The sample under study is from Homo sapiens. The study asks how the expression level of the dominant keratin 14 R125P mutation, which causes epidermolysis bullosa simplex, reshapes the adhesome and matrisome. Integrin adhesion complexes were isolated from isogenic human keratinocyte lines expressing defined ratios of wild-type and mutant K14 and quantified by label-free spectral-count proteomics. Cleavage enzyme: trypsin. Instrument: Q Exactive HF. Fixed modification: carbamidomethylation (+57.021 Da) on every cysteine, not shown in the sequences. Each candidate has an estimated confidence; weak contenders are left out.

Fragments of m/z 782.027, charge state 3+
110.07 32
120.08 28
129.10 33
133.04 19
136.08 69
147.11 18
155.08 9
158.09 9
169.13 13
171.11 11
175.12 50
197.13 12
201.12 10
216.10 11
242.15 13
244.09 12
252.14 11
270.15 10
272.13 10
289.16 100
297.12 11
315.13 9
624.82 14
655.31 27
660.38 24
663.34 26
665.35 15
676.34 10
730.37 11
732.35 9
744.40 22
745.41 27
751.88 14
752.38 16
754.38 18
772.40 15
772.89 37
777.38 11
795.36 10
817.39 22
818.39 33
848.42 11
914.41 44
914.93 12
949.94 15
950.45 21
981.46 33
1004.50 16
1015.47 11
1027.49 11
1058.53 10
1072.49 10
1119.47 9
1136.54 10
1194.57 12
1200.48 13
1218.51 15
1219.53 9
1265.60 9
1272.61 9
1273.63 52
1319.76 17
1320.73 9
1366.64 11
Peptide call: EANMAVTRDDDVLCVTEYSR [strong]
PTMs: only the fixed ones | Molecular formula: C95H154N28O37S2 | Share of listed intensity explained: 28% | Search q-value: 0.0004 | Protein match: Laminin subunit alpha-3 (LAMA3, Q16787) | Position in protein: 201-220 | Taxon: Homo sapiens
Assigned peaks:
110.07 32 ?
120.08 28 ?
129.10 33 ?
133.04 19 immonium C(cam)
136.08 69 immonium Y
147.11 18 ?
155.08 9 ?
158.09 9 y1-NH3
169.13 13 ?
171.11 11 ?
175.12 50 y1
197.13 12 ?
201.12 10 ?
216.10 11 ?
242.15 13 ?
244.09 12 ?
252.14 11 ?
270.15 10 ?
272.13 10 ?
289.16 100 ?
297.12 11 b3-H2O
315.13 9 b3
624.82 14 ?
655.31 27 y5
660.38 24 ?
663.34 26 ?
665.35 15 ?
676.34 10 ?
730.37 11 ?
732.35 9 ?
744.40 22 ?
745.41 27 ?
751.88 14 ?
752.38 16 ?
754.38 18 y6
772.40 15 ?
772.89 37 ?
777.38 11 ?
795.36 10 ?
817.39 22 ?
818.39 33 ?
848.42 11 ?
914.41 44 y7
914.93 12 ?
949.94 15 y16++
950.45 21 y16++ isotope
981.46 33 ?
1004.50 16 ?
1015.47 11 y17++
1027.49 11 y8
1058.53 10 ?
1072.49 10 y18++
1119.47 9 ?
1136.54 10 ?
1194.57 12 ?
1200.48 13 ?
1218.51 15 b11
1219.53 9 ?
1265.60 9 ?
1272.61 9 ?
1273.63 52 ?
1319.76 17 ?
1320.73 9 ?
1366.64 11 ?